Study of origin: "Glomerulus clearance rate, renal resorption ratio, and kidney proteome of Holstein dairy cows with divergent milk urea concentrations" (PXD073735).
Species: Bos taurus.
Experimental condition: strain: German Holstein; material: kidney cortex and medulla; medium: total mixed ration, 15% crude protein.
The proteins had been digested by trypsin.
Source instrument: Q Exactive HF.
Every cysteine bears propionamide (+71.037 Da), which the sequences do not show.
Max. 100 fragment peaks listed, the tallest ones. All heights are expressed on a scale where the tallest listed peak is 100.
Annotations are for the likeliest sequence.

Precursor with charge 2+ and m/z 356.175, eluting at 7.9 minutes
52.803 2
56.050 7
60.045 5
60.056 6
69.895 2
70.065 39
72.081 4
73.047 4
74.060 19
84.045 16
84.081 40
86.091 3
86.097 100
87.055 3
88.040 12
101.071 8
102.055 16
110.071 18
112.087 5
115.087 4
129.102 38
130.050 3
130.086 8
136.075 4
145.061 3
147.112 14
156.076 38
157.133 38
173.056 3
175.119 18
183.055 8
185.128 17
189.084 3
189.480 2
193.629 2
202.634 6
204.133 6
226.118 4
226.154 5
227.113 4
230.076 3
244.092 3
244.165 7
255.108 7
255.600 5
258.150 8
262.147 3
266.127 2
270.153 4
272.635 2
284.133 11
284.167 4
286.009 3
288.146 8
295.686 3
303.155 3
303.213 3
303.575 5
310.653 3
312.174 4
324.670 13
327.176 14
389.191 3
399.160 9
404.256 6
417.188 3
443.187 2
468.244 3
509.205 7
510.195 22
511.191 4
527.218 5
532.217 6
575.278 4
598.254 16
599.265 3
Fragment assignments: [(156.076, "y1"), (227.113, "y2"), (284.133, "y3"), (399.160, "y4"), (527.218, "y5"), (598.254, "y6"), (185.128, "b2"), (509.205, "y5-H2O"), (510.195, "y5-NH3"), (255.108, "y5-H2O 2+"), (255.600, "y5-NH3 2+"), (157.133, "a2"), (244.092, "internal-DGA"), (84.045, "immonium Q-NH3"), (86.097, "immonium L/I"), (88.040, "immonium D"), (101.071, "immonium Q"), (110.071, "immonium H")]
Proposed peptide: LAQDGAH (confidence 0.99)
Modifications: none
Molecular formula: C29H46N10O11
Intensity explained: 45%
Backbone bonds with an ion: 6 of 6
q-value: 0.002
Protein: Dehydrogenase/reductase SDR family member 4 (DHRS4, Q8SPU8)
Residues: 53-59
Neutral mass: 710.335 Da
Peptide ends: one end was not made by the enzyme
Order not fixed by the main ion series: none